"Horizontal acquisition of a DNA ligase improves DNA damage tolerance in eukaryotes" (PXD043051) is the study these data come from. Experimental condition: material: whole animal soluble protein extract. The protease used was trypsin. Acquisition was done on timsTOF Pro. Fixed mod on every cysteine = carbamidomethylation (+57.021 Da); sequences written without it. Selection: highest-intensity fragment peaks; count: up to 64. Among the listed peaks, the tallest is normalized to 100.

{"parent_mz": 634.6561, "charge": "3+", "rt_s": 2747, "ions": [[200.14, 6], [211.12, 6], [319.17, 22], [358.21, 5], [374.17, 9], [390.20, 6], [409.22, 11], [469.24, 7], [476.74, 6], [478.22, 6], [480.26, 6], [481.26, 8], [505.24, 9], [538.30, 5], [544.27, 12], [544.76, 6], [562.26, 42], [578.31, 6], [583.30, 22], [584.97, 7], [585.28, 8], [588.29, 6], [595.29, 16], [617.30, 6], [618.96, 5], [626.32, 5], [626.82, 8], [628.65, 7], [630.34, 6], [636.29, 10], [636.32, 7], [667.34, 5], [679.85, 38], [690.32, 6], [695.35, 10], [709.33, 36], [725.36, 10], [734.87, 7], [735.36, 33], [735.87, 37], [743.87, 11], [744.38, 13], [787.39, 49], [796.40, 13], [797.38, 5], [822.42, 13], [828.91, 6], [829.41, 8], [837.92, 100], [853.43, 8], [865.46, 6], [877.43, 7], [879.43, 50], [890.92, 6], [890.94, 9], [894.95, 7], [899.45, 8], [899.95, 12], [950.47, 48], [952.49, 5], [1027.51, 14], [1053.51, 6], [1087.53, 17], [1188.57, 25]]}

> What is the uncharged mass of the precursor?
The neutral mass is 1900.946 Da, from (m/z − 1.00728) × 3.

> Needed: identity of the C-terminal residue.
It is arginine (R).

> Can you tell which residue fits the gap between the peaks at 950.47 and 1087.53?
Spacing 137.06 -> histidine (H), residue mass 137.06.

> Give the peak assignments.
ion	m/z
y17²⁺	837.92
y9	879.43
y16²⁺	787.39
y10	950.47
y6	562.26
y14²⁺	679.85
y15-NH3²⁺ isotope	735.87
y7	709.33
y15-NH3²⁺	735.36
y12	1188.57
y3	319.17
y11	1087.53
y15²⁺ isotope	744.38
y8	822.42
b5	544.27
y15²⁺	743.87
internal-TSQG	374.17
y5	505.24
y17-NH3²⁺	829.41
b15²⁺	734.87
prec-H2O³⁺	628.65
b9²⁺	476.74
y17-H2O²⁺	828.91
a2	200.14
b9	952.49

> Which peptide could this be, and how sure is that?
1. NLTSQGITHAGIFGADGSR 99%

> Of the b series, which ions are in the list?
b5, b9 and b15.